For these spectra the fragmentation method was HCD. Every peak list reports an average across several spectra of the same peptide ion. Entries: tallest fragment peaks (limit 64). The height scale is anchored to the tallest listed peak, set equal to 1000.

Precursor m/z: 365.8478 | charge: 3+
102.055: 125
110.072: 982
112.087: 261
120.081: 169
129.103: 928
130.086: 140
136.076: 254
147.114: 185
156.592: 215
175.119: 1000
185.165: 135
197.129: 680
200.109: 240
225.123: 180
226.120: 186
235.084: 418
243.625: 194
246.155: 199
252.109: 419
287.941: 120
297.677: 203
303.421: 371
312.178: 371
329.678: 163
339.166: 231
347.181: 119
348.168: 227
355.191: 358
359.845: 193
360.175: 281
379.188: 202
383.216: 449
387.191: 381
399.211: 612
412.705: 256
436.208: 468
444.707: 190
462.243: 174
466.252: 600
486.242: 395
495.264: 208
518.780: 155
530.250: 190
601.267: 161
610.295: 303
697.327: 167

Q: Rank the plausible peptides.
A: Q(-17.03)LNRN(+0.98)SSHR
Match confidence: 99%
Could also be: nothing close

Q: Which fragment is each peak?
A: 175.119 -> y1, 110.072 -> immonium H, 197.129 -> a2, 399.211 -> y3, 436.208 -> y7²⁺, 486.242 -> y4, 312.178 -> y2, 610.295 -> b5, 360.175 -> p-NH3³⁺, 112.087 -> immonium R-NH3, 200.109 -> y3²⁺, 339.166 -> b3, 156.592 -> y2²⁺, 495.264 -> b4, 379.188 -> y6²⁺, 243.625 -> y4²⁺, 359.845 -> p-H2O³⁺, 225.123 -> b2, 697.327 -> b6, 601.267 -> y5

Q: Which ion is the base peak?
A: You are looking at y1 at m/z 175.119, which corresponds to the last residue (R), charge 1+.

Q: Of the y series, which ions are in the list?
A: y1, y2, y3, y4, y5, y6 and y7.